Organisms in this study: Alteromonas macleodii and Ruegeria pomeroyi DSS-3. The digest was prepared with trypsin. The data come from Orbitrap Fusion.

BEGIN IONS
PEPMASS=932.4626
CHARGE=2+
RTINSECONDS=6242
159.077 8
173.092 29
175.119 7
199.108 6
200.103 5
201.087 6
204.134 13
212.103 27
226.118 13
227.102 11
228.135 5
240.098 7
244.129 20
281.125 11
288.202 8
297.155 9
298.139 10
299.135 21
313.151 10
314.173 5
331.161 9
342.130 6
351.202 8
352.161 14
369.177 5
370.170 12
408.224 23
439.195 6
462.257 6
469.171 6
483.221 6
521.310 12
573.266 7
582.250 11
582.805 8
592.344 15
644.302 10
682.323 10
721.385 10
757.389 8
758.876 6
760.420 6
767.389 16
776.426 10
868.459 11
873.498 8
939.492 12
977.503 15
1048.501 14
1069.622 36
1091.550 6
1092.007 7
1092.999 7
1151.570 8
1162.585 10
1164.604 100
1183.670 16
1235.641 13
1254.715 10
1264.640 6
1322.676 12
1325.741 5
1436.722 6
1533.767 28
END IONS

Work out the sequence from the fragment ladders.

Since the precursor at m/z 932.4626 has charge 2+, its neutral mass is 1862.911 Da.

y ions, from the C-terminus, starting at water plus a proton (19.018):
y2 204.134: +185.116 = a gap that could be G + K
y3 351.202: +147.068 = F
y4 408.224: +57.022 = G
y5 521.310: +113.086 = L/I
y6 592.344: +71.034 = A
y7 721.385: +129.041 = E
y8 868.459: +147.074 = F
y9 939.492: +71.033 = A
y11 1164.604: +225.112 = a gap that could be P + Q
y12 1235.641: +71.037 = A
y13 1322.676: +87.035 = S
y14 1436.722: +114.046 = N
y15 1533.767: +97.045 = P
From the last y ion up to MH+: 330.15 = a gap that this step does not resolve

Here is the b series, read from the N-terminus and starting from a proton (1.007):
b2 173.092: +172.085 = a gap that could be A + T
b3 244.129: +71.037 = A
b4 331.161: +87.032 = S

Combined: [172.085 Da]ASPNSA[225.112 Da]AFEALGF[185.116 Da]. These steps give only the mass of each gap. L stands for leucine or isoleucine, which have the same mass.

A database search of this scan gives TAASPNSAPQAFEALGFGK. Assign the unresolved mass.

TA weighs 172.085, for the gap of 172.085.
PQ weighs 225.111, for the gap of 225.112.
GK weighs 185.116, for the gap of 185.116.
Its calculated mass is 1862.916 Da, and the precursor gives 1862.911.

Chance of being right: 99%
Identified fragments: 159.08: internal AS, 173.09: b2, 200.10: internal QA, 201.09: internal EA, 204.13: y2, 212.10: internal PN, 226.12: b3-H2O, 244.13: b3, 281.13: internal SPN-H2O, 297.16: internal APQ, 299.14: internal SPN, 313.15: b4-H2O, 331.16: b4, 351.20: y3, 370.17: internal ASPN, 408.22: y4, 521.31: y5, 573.27: internal PQAFE, 582.81: y11++, 592.34: y6, 644.30: internal PQAFEA, 721.39: y7, 758.88: y15-NH3++, 767.39: y15++, 868.46: y8, 939.49: y9, 1164.60: y11, 1235.64: y12, 1322.68: y13, 1436.72: y14, 1533.77: y15
Another precursor seems to contribute: VVDPEAANPVLNLASVEK, charge 2, m/z 933.00; its peaks: 314.17: b3, 462.26: y4, 760.42: y7, 873.50: y8, 1069.62: y10, 1183.67: y11, 1325.74: y13